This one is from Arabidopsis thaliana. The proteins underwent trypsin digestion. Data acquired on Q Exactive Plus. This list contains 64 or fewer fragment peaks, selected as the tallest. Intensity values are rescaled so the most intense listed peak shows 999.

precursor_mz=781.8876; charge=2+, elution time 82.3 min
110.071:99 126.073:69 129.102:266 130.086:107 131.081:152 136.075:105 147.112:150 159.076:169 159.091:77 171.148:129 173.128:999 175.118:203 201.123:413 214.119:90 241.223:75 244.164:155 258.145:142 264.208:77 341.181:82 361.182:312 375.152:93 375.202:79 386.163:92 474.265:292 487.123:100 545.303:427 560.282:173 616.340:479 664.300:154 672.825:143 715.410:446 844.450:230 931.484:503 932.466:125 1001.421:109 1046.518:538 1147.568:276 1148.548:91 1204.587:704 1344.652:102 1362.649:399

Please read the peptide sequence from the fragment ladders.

Precursor at m/z 781.8876 and 2+, hence neutral mass 1561.761 Da.

The y series is read from the C-terminus and starts from water plus a proton (19.018):
y1 175.118: +156.100 = R
y ion 361.182: +186.064 = tentatively W, or A + D, or E + G, order unknown
y ion 474.265: +113.083 = L/I
y ion 545.303: +71.038 = A
y ion 616.340: +71.037 = A
y ion 715.410: +99.070 = V
y ion 844.450: +129.040 = E
y ion 931.484: +87.034 = S
y ion 1046.518: +115.034 = D
y ion 1147.568: +101.050 = T
y ion 1204.587: +57.019 = G
y ion 1362.649: +158.062 = tentatively A + S, or G + T, order unknown
MH+ minus the last y ion: 200.12 = tentatively L/I + S, or T + V, order unknown

Start at 1.007 (a proton) and follow the b series from the N-terminus:
b2 201.123: +200.116 = tentatively L/I + S, or T + V, order unknown
b3 258.145: +57.022 = G

Across the two ladders, b 258.145 to the complement of y 1204.587: 101.04 = T

Result: {200.116}GTGTDSEVAAL{186.064}R, incomplete where a mass is shown. L stands for leucine or isoleucine, which have the same mass.

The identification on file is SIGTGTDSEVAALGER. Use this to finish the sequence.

- SI: calculated 200.116, observed 200.116
- GE: calculated 186.064, observed 186.064
Whole peptide: calculated 1561.758 Da, measured 1561.761.

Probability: 99%
Assignments: 131.081 internal GT-CO, 159.076 internal GT, 173.128 a2+, 175.118 y1+, 201.123 b2+, 258.145 b3+, 341.181 b4-H2O+, 361.182 y3+, 375.152 internal TGTD, 474.265 y4+, 545.303 y5+, 616.340 y6+, 672.825 y14-H2O++, 715.410 y7+, 844.450 y8+, 931.484 y9+, 1046.518 y10+, 1147.568 y11+, 1204.587 y12+, 1362.649 y14+